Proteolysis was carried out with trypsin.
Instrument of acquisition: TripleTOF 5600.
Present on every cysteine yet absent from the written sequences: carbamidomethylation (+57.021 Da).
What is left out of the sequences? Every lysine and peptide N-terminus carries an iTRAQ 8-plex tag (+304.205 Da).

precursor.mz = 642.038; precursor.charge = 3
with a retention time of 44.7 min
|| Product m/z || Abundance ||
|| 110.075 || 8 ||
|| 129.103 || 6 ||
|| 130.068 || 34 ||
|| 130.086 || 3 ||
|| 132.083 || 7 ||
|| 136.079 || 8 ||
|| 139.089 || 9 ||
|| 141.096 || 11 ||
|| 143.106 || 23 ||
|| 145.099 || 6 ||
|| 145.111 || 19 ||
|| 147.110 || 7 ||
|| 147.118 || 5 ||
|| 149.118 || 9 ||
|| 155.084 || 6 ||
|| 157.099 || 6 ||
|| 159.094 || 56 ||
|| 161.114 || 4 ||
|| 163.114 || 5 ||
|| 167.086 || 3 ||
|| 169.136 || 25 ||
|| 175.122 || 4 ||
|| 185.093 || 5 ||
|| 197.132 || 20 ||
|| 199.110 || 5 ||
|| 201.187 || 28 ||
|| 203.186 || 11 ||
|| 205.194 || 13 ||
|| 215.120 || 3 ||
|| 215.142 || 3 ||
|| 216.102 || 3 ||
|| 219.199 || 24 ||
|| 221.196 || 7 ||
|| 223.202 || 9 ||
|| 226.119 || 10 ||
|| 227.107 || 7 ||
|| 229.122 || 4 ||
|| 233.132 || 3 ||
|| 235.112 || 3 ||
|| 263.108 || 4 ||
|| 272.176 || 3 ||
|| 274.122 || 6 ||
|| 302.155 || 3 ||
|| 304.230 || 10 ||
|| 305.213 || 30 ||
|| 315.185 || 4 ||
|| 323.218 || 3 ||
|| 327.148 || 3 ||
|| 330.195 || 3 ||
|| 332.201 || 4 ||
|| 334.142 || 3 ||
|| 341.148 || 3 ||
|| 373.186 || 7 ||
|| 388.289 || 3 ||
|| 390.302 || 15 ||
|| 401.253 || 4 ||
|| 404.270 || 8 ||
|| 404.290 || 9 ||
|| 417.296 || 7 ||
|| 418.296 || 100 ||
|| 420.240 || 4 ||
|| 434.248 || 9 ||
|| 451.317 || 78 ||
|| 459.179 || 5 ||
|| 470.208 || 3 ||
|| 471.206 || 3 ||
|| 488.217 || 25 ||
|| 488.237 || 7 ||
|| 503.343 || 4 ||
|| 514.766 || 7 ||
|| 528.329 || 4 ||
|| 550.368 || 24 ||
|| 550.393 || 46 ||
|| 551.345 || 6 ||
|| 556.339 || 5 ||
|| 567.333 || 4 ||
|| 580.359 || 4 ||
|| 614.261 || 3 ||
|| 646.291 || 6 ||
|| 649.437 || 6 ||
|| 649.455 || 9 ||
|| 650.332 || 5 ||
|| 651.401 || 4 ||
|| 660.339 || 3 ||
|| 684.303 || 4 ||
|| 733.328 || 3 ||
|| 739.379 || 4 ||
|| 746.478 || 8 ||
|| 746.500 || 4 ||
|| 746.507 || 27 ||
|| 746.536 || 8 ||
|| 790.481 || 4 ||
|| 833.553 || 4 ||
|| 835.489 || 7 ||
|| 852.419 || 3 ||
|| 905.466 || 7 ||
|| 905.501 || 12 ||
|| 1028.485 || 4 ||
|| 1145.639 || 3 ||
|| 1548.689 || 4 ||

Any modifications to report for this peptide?
No, none to report.

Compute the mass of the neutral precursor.
Applying (m/z − 1.00728) × 3 yields 1923.092 Da.

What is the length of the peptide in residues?
The peptide has 12 residues.

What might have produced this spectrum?
1) IPGAFDWSPVVK (0.99)

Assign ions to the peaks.
159.094: Imm-W
226.119: int(PGA)
305.213: tag ion
334.142: int(AFD)
373.186: int(PGAF)
390.302: a1
418.296: b1
451.317: y1
488.217: int(PGAFD)
550.393: y2
649.455: y3
746.507: y4
790.481: b5
905.501: b6

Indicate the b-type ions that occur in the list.
b1, b5 and b6.